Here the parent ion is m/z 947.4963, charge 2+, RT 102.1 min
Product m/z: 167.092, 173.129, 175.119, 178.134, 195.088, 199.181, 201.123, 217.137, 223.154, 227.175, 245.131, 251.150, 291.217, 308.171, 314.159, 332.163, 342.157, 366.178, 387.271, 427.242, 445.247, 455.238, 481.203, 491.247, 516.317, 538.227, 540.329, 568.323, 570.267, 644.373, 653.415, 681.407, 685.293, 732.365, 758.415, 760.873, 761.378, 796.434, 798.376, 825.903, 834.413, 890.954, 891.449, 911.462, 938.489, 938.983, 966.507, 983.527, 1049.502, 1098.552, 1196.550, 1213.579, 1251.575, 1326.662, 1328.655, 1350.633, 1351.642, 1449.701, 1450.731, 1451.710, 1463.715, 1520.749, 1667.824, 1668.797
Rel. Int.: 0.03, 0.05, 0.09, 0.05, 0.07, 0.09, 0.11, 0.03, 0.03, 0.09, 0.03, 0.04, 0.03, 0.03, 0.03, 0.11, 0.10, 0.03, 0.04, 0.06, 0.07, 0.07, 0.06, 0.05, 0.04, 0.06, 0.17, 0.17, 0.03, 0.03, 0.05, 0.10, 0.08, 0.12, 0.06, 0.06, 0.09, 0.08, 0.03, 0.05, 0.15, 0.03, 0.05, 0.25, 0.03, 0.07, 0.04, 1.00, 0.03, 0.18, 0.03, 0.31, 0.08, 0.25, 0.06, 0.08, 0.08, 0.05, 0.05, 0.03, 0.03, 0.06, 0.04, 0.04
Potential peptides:
- ILFGHLDDPQNQELVR (99%)
Modifications: none
Formula: C84H132N24O26
Monoisotopic mass: 1892.9745 Da
Matched intensity: 77%
Backbone bonds with an ion: 13 of 15
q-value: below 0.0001
Fragment matches: 167.092 [int. GH-CO] | 175.119 [y1] | 195.088 [int. GH] | 199.181 [a2] | 223.154 [int. HL-CO] | 227.175 [b2] | 251.150 [int. HL] | 308.171 [int. GHL] | 342.157 [int. FGH] | 366.178 [int. HLD] | 387.271 [y3] | 455.238 [int. LFGH] | 481.203 [int. HLDD] | 516.317 [y4] | 540.329 [a5] | 568.323 [b5] | 644.373 [y5] | 653.415 [a6] | 681.407 [b6] | 732.365 [y12 2+] | 758.415 [y6] | 760.873 [y13 2+] | 761.378 [y13 2+ iso1] | 796.434 [b7] | 825.903 [y14-NH3 2+] | 834.413 [y14 2+] | 890.954 [y15 2+] | 891.449 [y15 2+ iso1] | 911.462 [b8] | 938.489 [precursor-H2O 2+] | 938.983 [precursor-NH3 2+] | 966.507 [y8-NH3] | 983.527 [y8] | 1098.552 [y9] | 1196.550 [y10-NH3] | 1213.579 [y10] | 1326.662 [y11] | 1463.715 [y12] | 1520.749 [y13] | 1667.824 [y14]
Probably co-isolated: TVMIVVSDSQETIENTK [z=2] - 201.123 [b2] | 332.163 [b3] | 445.247 [b4] | 491.247 [y4] | 1251.575 [y11] | 1350.633 [y12] | 1449.701 [y13]

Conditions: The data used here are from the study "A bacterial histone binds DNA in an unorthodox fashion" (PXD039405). Sample conditions: organism: Bdellovibrio bacteriovorus; material: cells; extract: whole cell extract; method: Q Exactive, HCD, 120 min gradient. The protein sample was treated with trypsin for digestion. The technique used to fragment the peptides was HCD.